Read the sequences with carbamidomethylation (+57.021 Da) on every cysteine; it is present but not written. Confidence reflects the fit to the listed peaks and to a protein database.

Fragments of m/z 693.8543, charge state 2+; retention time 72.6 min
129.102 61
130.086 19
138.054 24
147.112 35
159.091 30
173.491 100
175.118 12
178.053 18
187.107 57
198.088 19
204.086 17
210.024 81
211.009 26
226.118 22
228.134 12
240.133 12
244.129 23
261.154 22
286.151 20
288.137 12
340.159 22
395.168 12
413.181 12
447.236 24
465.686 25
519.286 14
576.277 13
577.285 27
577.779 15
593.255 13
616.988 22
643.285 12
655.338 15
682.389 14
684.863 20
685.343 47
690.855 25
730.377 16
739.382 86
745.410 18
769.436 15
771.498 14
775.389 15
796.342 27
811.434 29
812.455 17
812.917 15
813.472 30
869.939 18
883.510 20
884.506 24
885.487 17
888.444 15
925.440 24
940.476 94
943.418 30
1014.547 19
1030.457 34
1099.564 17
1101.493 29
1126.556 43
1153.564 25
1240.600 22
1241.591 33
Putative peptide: REPVSLEEWNK
Match confidence: 99%
Modifications: none
Chemical formula: C61H95N17O20
Matched intensity: 29%
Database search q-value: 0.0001
Taxon: Mus musculus
Precursor neutral mass: 1385.694 Da
Fragment assignments:
| m/z | ion |
|---|---|
| 147.11 | y1 |
| 261.15 | y2 |
| 447.24 | y3 |
| 576.28 | y4 |
| 286.15 | b2 |
| 682.39 | b6 |
| 811.43 | b7 |
| 940.48 | b8 |
| 1126.56 | b9 |
| 1240.60 | b10 |
| 129.10 | y1-H2O |
| 130.09 | y1-NH3 |
| 244.13 | y2-NH3 |
| 685.34 | precursor-NH3²⁺ |
| 159.09 | imm W |

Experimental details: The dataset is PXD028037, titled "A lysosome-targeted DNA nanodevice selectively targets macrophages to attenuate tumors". The sample is from Mus musculus. Enzymatic digestion was performed using trypsin. The measurements used Orbitrap Fusion Lumos as the mass spectrometer and HCD for fragmentation.